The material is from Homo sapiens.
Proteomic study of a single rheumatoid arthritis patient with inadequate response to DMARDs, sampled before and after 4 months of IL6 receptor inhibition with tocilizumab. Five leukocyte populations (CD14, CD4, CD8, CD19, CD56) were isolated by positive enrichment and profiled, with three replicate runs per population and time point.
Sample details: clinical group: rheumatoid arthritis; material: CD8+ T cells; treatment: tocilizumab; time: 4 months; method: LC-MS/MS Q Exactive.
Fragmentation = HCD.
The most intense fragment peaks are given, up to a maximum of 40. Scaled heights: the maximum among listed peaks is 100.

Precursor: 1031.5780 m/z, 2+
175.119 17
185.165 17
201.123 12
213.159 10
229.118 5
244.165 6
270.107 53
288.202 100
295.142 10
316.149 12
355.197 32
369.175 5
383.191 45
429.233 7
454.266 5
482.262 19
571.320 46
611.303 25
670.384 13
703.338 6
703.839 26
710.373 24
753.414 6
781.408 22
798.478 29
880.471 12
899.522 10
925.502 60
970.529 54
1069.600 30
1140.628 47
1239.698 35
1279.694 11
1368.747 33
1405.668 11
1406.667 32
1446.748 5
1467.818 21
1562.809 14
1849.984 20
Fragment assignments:
175.119  y1
185.165  a2
201.123  int(DI-CO)
213.159  b2
229.118  int(DI)
270.107  int(PGD)
288.202  y2
369.175  int(VPGD)
383.191  int(PGDI)
454.266  a5
482.262  b5
571.320  y5
611.303  int(PGDIVE)
670.384  y6
798.478  y7
925.502  y18^2+
970.529  y9
1069.600  y10
1140.628  y11
1239.698  y12
1368.747  y13
1467.818  y14
1849.984  y18
Ranked matches: {"IVPGDIVEVAVGDKVPADLR": "70%", "IVPGDIVEVAVGDKVPADIR": "30%"}
Neutral mass: 2061.141 Da